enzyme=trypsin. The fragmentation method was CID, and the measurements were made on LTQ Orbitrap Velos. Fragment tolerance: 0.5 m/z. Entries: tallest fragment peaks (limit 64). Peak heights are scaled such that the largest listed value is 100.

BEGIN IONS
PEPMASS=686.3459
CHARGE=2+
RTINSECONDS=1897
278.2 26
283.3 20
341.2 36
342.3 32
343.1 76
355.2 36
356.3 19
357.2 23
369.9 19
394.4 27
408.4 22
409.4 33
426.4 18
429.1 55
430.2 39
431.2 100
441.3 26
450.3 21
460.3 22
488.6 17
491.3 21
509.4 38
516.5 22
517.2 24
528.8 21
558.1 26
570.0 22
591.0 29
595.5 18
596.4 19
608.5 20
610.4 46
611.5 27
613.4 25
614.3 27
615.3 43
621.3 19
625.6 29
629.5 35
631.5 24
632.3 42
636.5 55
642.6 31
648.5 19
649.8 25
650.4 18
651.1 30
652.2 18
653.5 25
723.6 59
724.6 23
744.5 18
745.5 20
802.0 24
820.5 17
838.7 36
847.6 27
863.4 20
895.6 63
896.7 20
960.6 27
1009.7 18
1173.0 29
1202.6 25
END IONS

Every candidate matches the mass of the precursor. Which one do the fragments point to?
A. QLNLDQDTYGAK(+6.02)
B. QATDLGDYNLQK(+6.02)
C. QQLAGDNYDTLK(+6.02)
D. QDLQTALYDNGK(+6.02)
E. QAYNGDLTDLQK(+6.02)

Answer E: QAYNGDLTDLQK(+6.02).

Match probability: 99%
Peaks accounted for: 394.4 = y3, 460.3 = b4-NH3, 509.4 = y4, 516.5 = b5-H2O, 610.4 = y5, 631.5 = b6-H2O, 723.6 = y6, 724.6 = y6 iso1, 744.5 = b7-H2O, 745.5 = b7-NH3, 838.7 = y7, 863.4 = b8, 895.6 = y8, 896.7 = y8 iso1, 960.6 = b9-H2O, 1009.7 = y9, 1202.6 = b11-NH3